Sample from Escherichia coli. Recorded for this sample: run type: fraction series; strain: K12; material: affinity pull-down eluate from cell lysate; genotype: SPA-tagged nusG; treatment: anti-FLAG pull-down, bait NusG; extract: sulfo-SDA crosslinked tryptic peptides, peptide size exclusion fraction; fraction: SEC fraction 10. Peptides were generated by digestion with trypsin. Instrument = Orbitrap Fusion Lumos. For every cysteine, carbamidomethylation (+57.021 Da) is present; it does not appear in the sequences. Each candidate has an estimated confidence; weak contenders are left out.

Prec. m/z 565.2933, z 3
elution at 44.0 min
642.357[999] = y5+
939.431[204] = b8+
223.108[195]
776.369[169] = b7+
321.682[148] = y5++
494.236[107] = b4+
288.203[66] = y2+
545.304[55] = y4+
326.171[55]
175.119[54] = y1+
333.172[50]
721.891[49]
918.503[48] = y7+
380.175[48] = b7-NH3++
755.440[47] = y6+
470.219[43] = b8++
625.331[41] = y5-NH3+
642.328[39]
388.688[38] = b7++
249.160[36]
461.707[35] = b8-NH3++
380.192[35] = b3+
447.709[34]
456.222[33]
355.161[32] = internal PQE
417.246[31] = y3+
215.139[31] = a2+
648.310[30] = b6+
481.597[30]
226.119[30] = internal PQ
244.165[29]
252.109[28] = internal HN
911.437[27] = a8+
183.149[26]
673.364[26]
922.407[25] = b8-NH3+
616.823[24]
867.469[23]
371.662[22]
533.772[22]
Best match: LEHNPGQYIPQELR
Match confidence: almost certain, 99%
Molecular formula: C75H116N22O23
Cleavages seen: 10 of 13
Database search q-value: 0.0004
From protein: Fumarate hydratase class I, anaerobic (fumB, P14407)
Position in protein: 338-351
Taxon: Escherichia coli